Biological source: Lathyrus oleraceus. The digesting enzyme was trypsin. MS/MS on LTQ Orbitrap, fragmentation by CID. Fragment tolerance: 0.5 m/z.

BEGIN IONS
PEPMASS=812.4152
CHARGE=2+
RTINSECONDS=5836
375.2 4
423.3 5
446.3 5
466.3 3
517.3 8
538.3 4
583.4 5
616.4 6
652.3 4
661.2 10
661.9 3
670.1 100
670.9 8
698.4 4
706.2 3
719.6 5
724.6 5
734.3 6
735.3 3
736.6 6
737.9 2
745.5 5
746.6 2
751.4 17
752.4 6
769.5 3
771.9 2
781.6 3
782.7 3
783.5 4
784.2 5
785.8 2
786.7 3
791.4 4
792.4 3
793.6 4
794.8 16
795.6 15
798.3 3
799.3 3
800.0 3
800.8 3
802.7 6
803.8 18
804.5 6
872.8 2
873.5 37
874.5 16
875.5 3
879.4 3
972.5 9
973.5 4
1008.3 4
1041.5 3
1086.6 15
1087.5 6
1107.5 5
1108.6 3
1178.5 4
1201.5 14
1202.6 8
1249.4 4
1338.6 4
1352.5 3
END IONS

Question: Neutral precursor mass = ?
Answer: The expression (m/z − 1.00728) × 2 evaluates to 1622.816 Da.

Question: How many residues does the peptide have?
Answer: 15 residues in total.

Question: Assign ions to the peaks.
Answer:
375.2 → y_3 +SLR
446.3 → y_4 +A
517.3 → y_5 +A
616.4 → y_6 +V
745.5 → y_7 +E
873.5 → y_9 +GA
972.5 → y_10 +V
1086.6 → y_11 +N
1201.5 → y_12 +D
1338.6 → y_13 +H
670.1 → y_13^2
423.3 → b_3 +WVH
538.3 → b_4 +D
652.3 → b_5 +N
751.4 → b_6 +V
879.4 → b_8 +GA
1107.5 → b_10 +EV
1178.5 → b_11 +A
734.3 → b_6-17
791.4 → b_7-17
735.3 → b_6-17 iso1
746.6 → y_7 iso1
752.4 → b_6 iso1
874.5 → y_9 iso1
973.5 → y_10 iso1
1087.5 → y_11 iso1
1108.6 → b_10 iso1
1202.6 → y_12 iso1

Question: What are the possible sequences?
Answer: {"WVHDNVGAEVAASLR": 0.99}

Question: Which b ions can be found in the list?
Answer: b3, b4, b5, b6, b8, b10 and b11.